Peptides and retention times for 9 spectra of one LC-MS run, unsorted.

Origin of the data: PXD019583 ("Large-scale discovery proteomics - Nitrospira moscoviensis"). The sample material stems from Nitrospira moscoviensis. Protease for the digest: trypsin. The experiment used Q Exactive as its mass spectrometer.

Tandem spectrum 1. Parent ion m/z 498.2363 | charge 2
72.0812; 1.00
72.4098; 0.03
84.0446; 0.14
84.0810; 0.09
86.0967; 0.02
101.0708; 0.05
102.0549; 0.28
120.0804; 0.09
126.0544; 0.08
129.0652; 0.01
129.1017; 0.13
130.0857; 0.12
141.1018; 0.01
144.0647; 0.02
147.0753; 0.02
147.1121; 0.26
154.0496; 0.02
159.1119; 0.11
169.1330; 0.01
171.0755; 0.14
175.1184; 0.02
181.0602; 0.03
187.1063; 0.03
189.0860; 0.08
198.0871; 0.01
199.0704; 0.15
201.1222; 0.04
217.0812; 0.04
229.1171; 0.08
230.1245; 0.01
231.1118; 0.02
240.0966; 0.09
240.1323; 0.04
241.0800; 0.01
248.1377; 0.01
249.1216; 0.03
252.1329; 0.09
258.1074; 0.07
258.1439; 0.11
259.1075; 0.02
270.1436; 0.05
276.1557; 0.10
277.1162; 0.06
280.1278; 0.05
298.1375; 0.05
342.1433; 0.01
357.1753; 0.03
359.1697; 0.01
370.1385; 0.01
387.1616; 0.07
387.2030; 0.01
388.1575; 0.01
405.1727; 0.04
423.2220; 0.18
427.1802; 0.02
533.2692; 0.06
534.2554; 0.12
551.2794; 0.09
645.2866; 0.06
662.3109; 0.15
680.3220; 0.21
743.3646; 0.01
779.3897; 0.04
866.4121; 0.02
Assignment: ESVEQFEK
Confidence: 0.99
Identified fragments:
72.0812; 1.00 imm(V)
72.4098; 0.03 ?
84.0446; 0.14 imm(E-H2O)
84.0810; 0.09 imm(K-NH3)
86.0967; 0.02 ?
101.0708; 0.05 imm(Q)
102.0549; 0.28 a1+
120.0804; 0.09 imm(F)
126.0544; 0.08 ?
129.0652; 0.01 ?
129.1017; 0.13 y1-H2O+
130.0857; 0.12 y1-NH3+
141.1018; 0.01 ?
144.0647; 0.02 ?
147.0753; 0.02 ?
147.1121; 0.26 y1+
154.0496; 0.02 ?
159.1119; 0.11 int SV-CO
169.1330; 0.01 ?
171.0755; 0.14 ?
175.1184; 0.02 ?
181.0602; 0.03 ?
187.1063; 0.03 int SV
189.0860; 0.08 a2+
198.0871; 0.01 ?
199.0704; 0.15 b2-H2O+
201.1222; 0.04 int VE-CO
217.0812; 0.04 b2+
229.1171; 0.08 int VE
230.1245; 0.01 ?
231.1118; 0.02 ?
240.0966; 0.09 int EQ-H2O
240.1323; 0.04 ?
241.0800; 0.01 ?
248.1377; 0.01 ?
249.1216; 0.03 int FE-CO
252.1329; 0.09 ?
258.1074; 0.07 int EQ
258.1439; 0.11 y2-H2O+
259.1075; 0.02 int FE-H2O
270.1436; 0.05 ?
276.1557; 0.10 y2+
277.1162; 0.06 int FE
280.1278; 0.05 ?
298.1375; 0.05 b3-H2O+
342.1433; 0.01 ?
357.1753; 0.03 int VEQ
359.1697; 0.01 ?
370.1385; 0.01 ?
387.1616; 0.07 int EQF-H2O
387.2030; 0.01 ?
388.1575; 0.01 ?
405.1727; 0.04 int EQF
423.2220; 0.18 y3+
427.1802; 0.02 b4-H2O+
533.2692; 0.06 y4-H2O+
534.2554; 0.12 y4-NH3+
551.2794; 0.09 y4+
645.2866; 0.06 ?
662.3109; 0.15 y5-H2O+
680.3220; 0.21 y5+
743.3646; 0.01 ?
779.3897; 0.04 y6+
866.4121; 0.02 ?
Eluted at 25.4 min

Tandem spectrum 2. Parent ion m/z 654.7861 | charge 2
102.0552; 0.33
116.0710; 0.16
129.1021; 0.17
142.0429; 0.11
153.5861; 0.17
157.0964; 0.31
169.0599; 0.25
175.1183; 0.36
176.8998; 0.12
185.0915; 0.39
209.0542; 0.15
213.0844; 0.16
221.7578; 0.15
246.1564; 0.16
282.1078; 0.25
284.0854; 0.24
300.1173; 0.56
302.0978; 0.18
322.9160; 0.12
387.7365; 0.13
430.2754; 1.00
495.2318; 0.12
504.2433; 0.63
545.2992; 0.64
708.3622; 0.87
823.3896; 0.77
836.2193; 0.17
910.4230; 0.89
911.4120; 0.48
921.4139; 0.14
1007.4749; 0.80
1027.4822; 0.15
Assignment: EGDPSDYDALAR
Confidence: 0.99
Identified fragments:
102.0552; 0.33 a1+
116.0710; 0.16 ?
129.1021; 0.17 ?
142.0429; 0.11 ?
153.5861; 0.17 ?
157.0964; 0.31 int PS-CO
169.0599; 0.25 b2-H2O+
175.1183; 0.36 y1+
176.8998; 0.12 ?
185.0915; 0.39 int PS
209.0542; 0.15 ?
213.0844; 0.16 int DP
221.7578; 0.15 ?
246.1564; 0.16 y2+
282.1078; 0.25 int DPS-H2O
284.0854; 0.24 b3-H2O+
300.1173; 0.56 int DPS
302.0978; 0.18 b3+
322.9160; 0.12 ?
387.7365; 0.13 ?
430.2754; 1.00 y4+
495.2318; 0.12 y9-H2O++
504.2433; 0.63 y9++
545.2992; 0.64 y5+
708.3622; 0.87 y6+
823.3896; 0.77 y7+
836.2193; 0.17 ?
910.4230; 0.89 y8+
911.4120; 0.48 ?
921.4139; 0.14 ?
1007.4749; 0.80 y9+
1027.4822; 0.15 ?
Eluted at 42.2 min

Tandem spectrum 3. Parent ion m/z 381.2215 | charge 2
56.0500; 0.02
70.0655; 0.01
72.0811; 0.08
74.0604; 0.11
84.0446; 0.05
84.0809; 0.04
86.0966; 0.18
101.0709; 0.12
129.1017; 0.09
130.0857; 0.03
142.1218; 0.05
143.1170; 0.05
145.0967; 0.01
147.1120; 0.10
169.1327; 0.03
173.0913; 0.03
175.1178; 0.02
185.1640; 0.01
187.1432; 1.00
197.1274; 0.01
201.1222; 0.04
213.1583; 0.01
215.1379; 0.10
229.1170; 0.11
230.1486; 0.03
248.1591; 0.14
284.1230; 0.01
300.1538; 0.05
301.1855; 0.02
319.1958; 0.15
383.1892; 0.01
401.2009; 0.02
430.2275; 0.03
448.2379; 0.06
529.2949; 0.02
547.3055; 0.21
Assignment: TIVEATK
Confidence: 0.99
Identified fragments:
56.0500; 0.02 ?
70.0655; 0.01 ?
72.0811; 0.08 imm(V)
74.0604; 0.11 a1+
84.0446; 0.05 imm(E-H2O)
84.0809; 0.04 imm(K-NH3)
86.0966; 0.18 imm(L/I)
101.0709; 0.12 ?
129.1017; 0.09 y1-H2O+
130.0857; 0.03 y1-NH3+
142.1218; 0.05 ?
143.1170; 0.05 ?
145.0967; 0.01 int AT-CO
147.1120; 0.10 y1+
169.1327; 0.03 ?
173.0913; 0.03 int AT
175.1178; 0.02 ?
185.1640; 0.01 int IV-CO
187.1432; 1.00 a2+
197.1274; 0.01 b2-H2O+
201.1222; 0.04 int VE-CO
213.1583; 0.01 int IV
215.1379; 0.10 b2+
229.1170; 0.11 int VE
230.1486; 0.03 y2-H2O+
248.1591; 0.14 y2+
284.1230; 0.01 ?
300.1538; 0.05 int VEA
301.1855; 0.02 y3-H2O+
319.1958; 0.15 y3+
383.1892; 0.01 ?
401.2009; 0.02 int VEAT
430.2275; 0.03 y4-H2O+
448.2379; 0.06 y4+
529.2949; 0.02 y5-H2O+
547.3055; 0.21 y5+
Eluted at 7.0 min

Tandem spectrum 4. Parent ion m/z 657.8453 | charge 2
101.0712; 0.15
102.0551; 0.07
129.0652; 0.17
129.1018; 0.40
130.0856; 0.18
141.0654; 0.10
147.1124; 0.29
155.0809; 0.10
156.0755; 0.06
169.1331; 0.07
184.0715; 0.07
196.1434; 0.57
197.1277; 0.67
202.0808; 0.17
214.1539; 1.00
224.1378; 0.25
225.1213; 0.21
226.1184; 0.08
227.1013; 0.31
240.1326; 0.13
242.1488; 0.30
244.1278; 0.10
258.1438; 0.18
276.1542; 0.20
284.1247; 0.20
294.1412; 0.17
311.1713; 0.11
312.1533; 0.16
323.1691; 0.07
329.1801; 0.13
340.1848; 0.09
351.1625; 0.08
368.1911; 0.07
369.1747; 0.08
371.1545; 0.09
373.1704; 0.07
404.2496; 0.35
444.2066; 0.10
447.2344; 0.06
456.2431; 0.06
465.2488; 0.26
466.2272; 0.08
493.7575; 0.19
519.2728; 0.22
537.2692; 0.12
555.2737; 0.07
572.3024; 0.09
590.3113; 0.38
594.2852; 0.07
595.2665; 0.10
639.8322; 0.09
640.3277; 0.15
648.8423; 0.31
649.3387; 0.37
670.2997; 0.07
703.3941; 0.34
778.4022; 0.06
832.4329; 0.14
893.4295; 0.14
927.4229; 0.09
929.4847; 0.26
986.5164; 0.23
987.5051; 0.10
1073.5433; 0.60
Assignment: QLSGPELADKEK
Confidence: 0.99
Identified fragments:
101.0712; 0.15 a1+
102.0551; 0.07 imm(E)
129.0652; 0.17 ?
129.1018; 0.40 y1-H2O+
130.0856; 0.18 y1-NH3+
141.0654; 0.10 ?
147.1124; 0.29 y1+
155.0809; 0.10 int GP
156.0755; 0.06 ?
169.1331; 0.07 ?
184.0715; 0.07 ?
196.1434; 0.57 ?
197.1277; 0.67 ?
202.0808; 0.17 ?
214.1539; 1.00 a2+
224.1378; 0.25 b2-H2O+
225.1213; 0.21 b2-NH3+
226.1184; 0.08 ?
227.1013; 0.31 int PE
240.1326; 0.13 ?
242.1488; 0.30 b2+
244.1278; 0.10 int DK
258.1438; 0.18 y2-H2O+
276.1542; 0.20 y2+
284.1247; 0.20 int GPE
294.1412; 0.17 ?
311.1713; 0.11 b3-H2O+
312.1533; 0.16 b3-NH3+
323.1691; 0.07 ?
329.1801; 0.13 b3+
340.1848; 0.09 int PEL
351.1625; 0.08 ?
368.1911; 0.07 b4-H2O+
369.1747; 0.08 b4-NH3+
371.1545; 0.09 int SGPE
373.1704; 0.07 int DKE
404.2496; 0.35 y3+
444.2066; 0.10 int ADKE
447.2344; 0.06 ?
456.2431; 0.06 y8-H2O++
465.2488; 0.26 y8++
466.2272; 0.08 b5-NH3+
493.7575; 0.19 y9++
519.2728; 0.22 y4+
537.2692; 0.12 y10++
555.2737; 0.07 ?
572.3024; 0.09 y5-H2O+
590.3113; 0.38 y5+
594.2852; 0.07 b6-H2O+
595.2665; 0.10 b6-NH3+
639.8322; 0.09 ?
640.3277; 0.15 ?
648.8423; 0.31 precursor-H2O++
649.3387; 0.37 precursor-NH3++
670.2997; 0.07 ?
703.3941; 0.34 y6+
778.4022; 0.06 b8-H2O+
832.4329; 0.14 y7+
893.4295; 0.14 b9-H2O+
927.4229; 0.09 ?
929.4847; 0.26 y8+
986.5164; 0.23 y9+
987.5051; 0.10 ?
1073.5433; 0.60 y10+
Eluted at 22.1 min

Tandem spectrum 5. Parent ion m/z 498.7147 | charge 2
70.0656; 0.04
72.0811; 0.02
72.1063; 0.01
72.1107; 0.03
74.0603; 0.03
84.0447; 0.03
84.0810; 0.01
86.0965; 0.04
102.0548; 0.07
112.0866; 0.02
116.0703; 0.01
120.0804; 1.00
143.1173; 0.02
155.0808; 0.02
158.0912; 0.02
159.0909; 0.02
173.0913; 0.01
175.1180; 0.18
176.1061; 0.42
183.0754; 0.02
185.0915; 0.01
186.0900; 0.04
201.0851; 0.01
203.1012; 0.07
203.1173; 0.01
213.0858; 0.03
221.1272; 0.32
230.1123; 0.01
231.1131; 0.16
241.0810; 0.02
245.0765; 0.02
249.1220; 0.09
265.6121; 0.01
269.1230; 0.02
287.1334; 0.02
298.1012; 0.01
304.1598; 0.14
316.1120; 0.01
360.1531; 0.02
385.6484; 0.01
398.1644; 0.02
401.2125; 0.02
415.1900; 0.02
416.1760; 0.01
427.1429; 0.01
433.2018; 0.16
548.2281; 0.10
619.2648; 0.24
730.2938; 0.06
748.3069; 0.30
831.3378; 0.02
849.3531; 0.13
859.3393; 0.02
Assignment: FTEADEER
Confidence: 0.99
Identified fragments:
70.0656; 0.04 ?
72.0811; 0.02 ?
72.1063; 0.01 ?
72.1107; 0.03 ?
74.0603; 0.03 imm(T)
84.0447; 0.03 imm(E-H2O)
84.0810; 0.01 ?
86.0965; 0.04 ?
102.0548; 0.07 imm(E)
112.0866; 0.02 imm(R-NH3)
116.0703; 0.01 ?
120.0804; 1.00 imm(F)
143.1173; 0.02 ?
155.0808; 0.02 ?
158.0912; 0.02 y1-NH3+
159.0909; 0.02 ?
173.0913; 0.01 int EA-CO
175.1180; 0.18 y1+
176.1061; 0.42 ?
183.0754; 0.02 int EA-H2O
185.0915; 0.01 ?
186.0900; 0.04 ?
201.0851; 0.01 int EA
203.1012; 0.07 ?
203.1173; 0.01 ?
213.0858; 0.03 ?
221.1272; 0.32 a2+
230.1123; 0.01 ?
231.1131; 0.16 b2-H2O+
241.0810; 0.02 ?
245.0765; 0.02 int DE
249.1220; 0.09 b2+
265.6121; 0.01 y4-H2O++
269.1230; 0.02 ?
287.1334; 0.02 y2-NH3+
298.1012; 0.01 int EAD-H2O
304.1598; 0.14 y2+
316.1120; 0.01 int EAD
360.1531; 0.02 b3-H2O+
385.6484; 0.01 ?
398.1644; 0.02 ?
401.2125; 0.02 ?
415.1900; 0.02 y3-H2O+
416.1760; 0.01 y3-NH3+
427.1429; 0.01 ?
433.2018; 0.16 y3+
548.2281; 0.10 y4+
619.2648; 0.24 y5+
730.2938; 0.06 y6-H2O+
748.3069; 0.30 y6+
831.3378; 0.02 y7-H2O+
849.3531; 0.13 y7+
859.3393; 0.02 ?
Eluted at 15.0 min

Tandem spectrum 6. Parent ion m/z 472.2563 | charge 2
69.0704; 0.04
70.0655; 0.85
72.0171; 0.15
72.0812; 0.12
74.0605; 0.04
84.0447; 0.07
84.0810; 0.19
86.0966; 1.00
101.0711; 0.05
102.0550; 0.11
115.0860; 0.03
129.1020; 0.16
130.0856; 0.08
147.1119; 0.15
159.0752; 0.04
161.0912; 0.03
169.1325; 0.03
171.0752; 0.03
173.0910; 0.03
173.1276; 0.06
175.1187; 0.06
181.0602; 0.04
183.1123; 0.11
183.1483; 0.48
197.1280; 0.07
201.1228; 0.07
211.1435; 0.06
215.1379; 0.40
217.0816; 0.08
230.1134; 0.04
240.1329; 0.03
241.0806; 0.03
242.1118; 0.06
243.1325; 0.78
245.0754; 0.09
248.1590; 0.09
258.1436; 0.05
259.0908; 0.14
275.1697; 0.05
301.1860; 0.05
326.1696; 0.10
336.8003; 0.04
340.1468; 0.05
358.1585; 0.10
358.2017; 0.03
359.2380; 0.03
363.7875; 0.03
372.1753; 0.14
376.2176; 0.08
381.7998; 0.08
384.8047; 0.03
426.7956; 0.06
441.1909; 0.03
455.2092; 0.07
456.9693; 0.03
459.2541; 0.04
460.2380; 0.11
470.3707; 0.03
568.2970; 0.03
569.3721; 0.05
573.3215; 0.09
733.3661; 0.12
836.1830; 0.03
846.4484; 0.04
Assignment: PIDEITQK
Confidence: 0.99
Identified fragments:
69.0704; 0.04 ?
70.0655; 0.85 imm(P)
72.0171; 0.15 ?
72.0812; 0.12 ?
74.0605; 0.04 imm(T)
84.0447; 0.07 imm(E-H2O)
84.0810; 0.19 imm(K-NH3)
86.0966; 1.00 imm(L/I)
101.0711; 0.05 imm(Q)
102.0550; 0.11 imm(E)
115.0860; 0.03 ?
129.1020; 0.16 y1-H2O+
130.0856; 0.08 y1-NH3+
147.1119; 0.15 y1+
159.0752; 0.04 ?
161.0912; 0.03 ?
169.1325; 0.03 ?
171.0752; 0.03 ?
173.0910; 0.03 ?
173.1276; 0.06 ?
175.1187; 0.06 ?
181.0602; 0.04 ?
183.1123; 0.11 ?
183.1483; 0.48 a2+
197.1280; 0.07 int IT-H2O
201.1228; 0.07 ?
211.1435; 0.06 b2+
215.1379; 0.40 int IT
217.0816; 0.08 int DE-CO
230.1134; 0.04 int TQ
240.1329; 0.03 ?
241.0806; 0.03 ?
242.1118; 0.06 ?
243.1325; 0.78 int EI
245.0754; 0.09 int DE
248.1590; 0.09 ?
258.1436; 0.05 y2-NH3+
259.0908; 0.14 ?
275.1697; 0.05 y2+
301.1860; 0.05 ?
326.1696; 0.10 b3+
336.8003; 0.04 ?
340.1468; 0.05 int IDE-H2O
358.1585; 0.10 int IDE
358.2017; 0.03 y3-H2O+
359.2380; 0.03 ?
363.7875; 0.03 ?
372.1753; 0.14 ?
376.2176; 0.08 y3+
381.7998; 0.08 ?
384.8047; 0.03 ?
426.7956; 0.06 ?
441.1909; 0.03 ?
455.2092; 0.07 b4+
456.9693; 0.03 ?
459.2541; 0.04 ?
460.2380; 0.11 ?
470.3707; 0.03 ?
568.2970; 0.03 b5+
569.3721; 0.05 ?
573.3215; 0.09 ?
733.3661; 0.12 y6+
836.1830; 0.03 ?
846.4484; 0.04 y7+
Eluted at 19.6 min

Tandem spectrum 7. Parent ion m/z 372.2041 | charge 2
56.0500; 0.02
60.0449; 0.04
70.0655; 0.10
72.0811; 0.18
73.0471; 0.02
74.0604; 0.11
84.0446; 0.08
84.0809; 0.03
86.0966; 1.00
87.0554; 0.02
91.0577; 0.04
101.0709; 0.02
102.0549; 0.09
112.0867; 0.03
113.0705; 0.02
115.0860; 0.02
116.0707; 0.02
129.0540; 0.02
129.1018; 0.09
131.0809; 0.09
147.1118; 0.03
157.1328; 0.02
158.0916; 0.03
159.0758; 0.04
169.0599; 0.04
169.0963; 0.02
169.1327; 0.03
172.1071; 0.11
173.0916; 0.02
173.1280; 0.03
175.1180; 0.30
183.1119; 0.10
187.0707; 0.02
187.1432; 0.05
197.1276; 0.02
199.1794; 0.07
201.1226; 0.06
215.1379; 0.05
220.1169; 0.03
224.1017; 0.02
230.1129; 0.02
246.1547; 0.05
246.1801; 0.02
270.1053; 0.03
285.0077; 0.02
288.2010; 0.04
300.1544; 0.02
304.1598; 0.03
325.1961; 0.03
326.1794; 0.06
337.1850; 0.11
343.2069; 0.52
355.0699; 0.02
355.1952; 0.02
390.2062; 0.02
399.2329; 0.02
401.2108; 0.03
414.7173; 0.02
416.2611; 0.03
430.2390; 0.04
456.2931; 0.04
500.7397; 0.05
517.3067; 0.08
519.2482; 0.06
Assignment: EGTLPAR
Confidence: 0.99
Identified fragments:
56.0500; 0.02 ?
60.0449; 0.04 ?
70.0655; 0.10 imm(P)
72.0811; 0.18 ?
73.0471; 0.02 ?
74.0604; 0.11 imm(T)
84.0446; 0.08 imm(E-H2O)
84.0809; 0.03 ?
86.0966; 1.00 imm(L/I)
87.0554; 0.02 ?
91.0577; 0.04 ?
101.0709; 0.02 ?
102.0549; 0.09 a1+
112.0867; 0.03 imm(R-NH3)
113.0705; 0.02 ?
115.0860; 0.02 ?
116.0707; 0.02 ?
129.0540; 0.02 ?
129.1018; 0.09 ?
131.0809; 0.09 ?
147.1118; 0.03 ?
157.1328; 0.02 ?
158.0916; 0.03 y1-NH3+
159.0758; 0.04 a2+
169.0599; 0.04 b2-H2O+
169.0963; 0.02 int PA
169.1327; 0.03 ?
172.1071; 0.11 ?
173.0916; 0.02 ?
173.1280; 0.03 ?
175.1180; 0.30 y1+
183.1119; 0.10 ?
187.0707; 0.02 b2+
187.1432; 0.05 int TL-CO
197.1276; 0.02 int TL-H2O
199.1794; 0.07 ?
201.1226; 0.06 ?
215.1379; 0.05 int TL
220.1169; 0.03 ?
224.1017; 0.02 ?
230.1129; 0.02 ?
246.1547; 0.05 y2+
246.1801; 0.02 ?
270.1053; 0.03 b3-H2O+
285.0077; 0.02 ?
288.2010; 0.04 ?
300.1544; 0.02 ?
304.1598; 0.03 ?
325.1961; 0.03 y3-H2O+
326.1794; 0.06 y3-NH3+
337.1850; 0.11 ?
343.2069; 0.52 y3+
355.0699; 0.02 ?
355.1952; 0.02 ?
390.2062; 0.02 ?
399.2329; 0.02 ?
401.2108; 0.03 ?
414.7173; 0.02 ?
416.2611; 0.03 ?
430.2390; 0.04 ?
456.2931; 0.04 y4+
500.7397; 0.05 ?
517.3067; 0.08 ?
519.2482; 0.06 ?
Eluted at 10.1 min

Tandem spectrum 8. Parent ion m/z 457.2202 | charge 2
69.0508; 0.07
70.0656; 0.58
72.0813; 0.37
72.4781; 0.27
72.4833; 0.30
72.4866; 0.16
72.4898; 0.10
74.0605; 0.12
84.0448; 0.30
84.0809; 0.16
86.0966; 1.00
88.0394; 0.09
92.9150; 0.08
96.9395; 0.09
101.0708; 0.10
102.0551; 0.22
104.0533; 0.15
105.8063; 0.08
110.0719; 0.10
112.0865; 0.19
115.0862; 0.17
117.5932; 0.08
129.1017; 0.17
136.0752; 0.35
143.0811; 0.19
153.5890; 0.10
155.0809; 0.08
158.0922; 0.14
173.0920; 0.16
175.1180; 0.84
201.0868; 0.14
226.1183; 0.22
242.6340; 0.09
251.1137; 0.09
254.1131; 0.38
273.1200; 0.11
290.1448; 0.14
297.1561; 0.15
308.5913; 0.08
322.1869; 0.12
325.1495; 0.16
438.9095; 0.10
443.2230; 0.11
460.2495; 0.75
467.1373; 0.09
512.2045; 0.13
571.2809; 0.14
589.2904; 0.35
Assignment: [Gln->pyro-Glu]-QAAAEGLDR
Confidence: 0.99
Identified fragments:
69.0508; 0.07 ?
70.0656; 0.58 ?
72.0813; 0.37 ?
72.4781; 0.27 ?
72.4833; 0.30 ?
72.4866; 0.16 ?
72.4898; 0.10 ?
74.0605; 0.12 ?
84.0448; 0.30 a1+
84.0809; 0.16 ?
86.0966; 1.00 imm(L/I)
88.0394; 0.09 imm(D)
92.9150; 0.08 ?
96.9395; 0.09 ?
101.0708; 0.10 imm(Q)
102.0551; 0.22 imm(E)
104.0533; 0.15 ?
105.8063; 0.08 ?
110.0719; 0.10 ?
112.0865; 0.19 imm(R-NH3)
115.0862; 0.17 int AA-CO
117.5932; 0.08 ?
129.1017; 0.17 ?
136.0752; 0.35 ?
143.0811; 0.19 int AA
153.5890; 0.10 ?
155.0809; 0.08 a2+
158.0922; 0.14 y1-NH3+
173.0920; 0.16 int AE-CO
175.1180; 0.84 y1+
201.0868; 0.14 int AE
226.1183; 0.22 a3+
242.6340; 0.09 ?
251.1137; 0.09 ?
254.1131; 0.38 b3+
273.1200; 0.11 y2-NH3+
290.1448; 0.14 y2+
297.1561; 0.15 a4+
308.5913; 0.08 ?
322.1869; 0.12 ?
325.1495; 0.16 b4+
438.9095; 0.10 ?
443.2230; 0.11 y4-NH3+
460.2495; 0.75 y4+
467.1373; 0.09 ?
512.2045; 0.13 ?
571.2809; 0.14 y5-H2O+
589.2904; 0.35 y5+
Eluted at 30.4 min

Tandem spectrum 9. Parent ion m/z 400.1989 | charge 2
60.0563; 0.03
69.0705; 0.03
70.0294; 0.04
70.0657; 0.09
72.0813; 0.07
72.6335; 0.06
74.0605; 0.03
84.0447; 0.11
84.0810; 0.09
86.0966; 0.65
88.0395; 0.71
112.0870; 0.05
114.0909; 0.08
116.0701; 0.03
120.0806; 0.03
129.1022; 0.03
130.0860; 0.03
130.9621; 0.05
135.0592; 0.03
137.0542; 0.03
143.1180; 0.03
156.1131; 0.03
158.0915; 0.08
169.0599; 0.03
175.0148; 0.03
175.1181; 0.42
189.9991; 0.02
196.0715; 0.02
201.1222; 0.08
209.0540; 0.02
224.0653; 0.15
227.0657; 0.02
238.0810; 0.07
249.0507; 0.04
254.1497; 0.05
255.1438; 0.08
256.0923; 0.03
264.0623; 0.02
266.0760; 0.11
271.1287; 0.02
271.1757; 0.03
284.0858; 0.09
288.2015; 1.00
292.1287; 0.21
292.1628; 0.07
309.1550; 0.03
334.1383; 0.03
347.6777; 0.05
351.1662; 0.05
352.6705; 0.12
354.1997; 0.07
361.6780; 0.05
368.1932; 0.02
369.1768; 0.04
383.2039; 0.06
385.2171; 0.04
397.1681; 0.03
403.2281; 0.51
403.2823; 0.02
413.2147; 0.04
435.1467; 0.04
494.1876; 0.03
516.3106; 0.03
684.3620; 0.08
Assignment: [Gln->pyro-Glu]-QDGIDIR
Confidence: 0.98
Identified fragments:
60.0563; 0.03 ?
69.0705; 0.03 ?
70.0294; 0.04 ?
70.0657; 0.09 ?
72.0813; 0.07 ?
72.6335; 0.06 ?
74.0605; 0.03 ?
84.0447; 0.11 a1+
84.0810; 0.09 ?
86.0966; 0.65 imm(L/I)
88.0395; 0.71 imm(D)
112.0870; 0.05 imm(R-NH3)
114.0909; 0.08 ?
116.0701; 0.03 ?
120.0806; 0.03 ?
129.1022; 0.03 ?
130.0860; 0.03 ?
130.9621; 0.05 ?
135.0592; 0.03 ?
137.0542; 0.03 ?
143.1180; 0.03 ?
156.1131; 0.03 ?
158.0915; 0.08 y1-NH3+
169.0599; 0.03 ?
175.0148; 0.03 ?
175.1181; 0.42 y1+
189.9991; 0.02 ?
196.0715; 0.02 ?
201.1222; 0.08 ?
209.0540; 0.02 b2-H2O+
224.0653; 0.15 ?
227.0657; 0.02 b2+
238.0810; 0.07 ?
249.0507; 0.04 ?
254.1497; 0.05 ?
255.1438; 0.08 ?
256.0923; 0.03 a3+
264.0623; 0.02 ?
266.0760; 0.11 b3-H2O+
271.1287; 0.02 ?
271.1757; 0.03 y2-NH3+
284.0858; 0.09 b3+
288.2015; 1.00 y2+
292.1287; 0.21 ?
292.1628; 0.07 ?
309.1550; 0.03 ?
334.1383; 0.03 ?
347.6777; 0.05 ?
351.1662; 0.05 ?
352.6705; 0.12 ?
354.1997; 0.07 ?
361.6780; 0.05 ?
368.1932; 0.02 ?
369.1768; 0.04 a4+
383.2039; 0.06 ?
385.2171; 0.04 y3-H2O+
397.1681; 0.03 b4+
403.2281; 0.51 y3+
403.2823; 0.02 ?
413.2147; 0.04 ?
435.1467; 0.04 ?
494.1876; 0.03 b5-H2O+
516.3106; 0.03 y4+
684.3620; 0.08 ?
Eluted at 26.0 min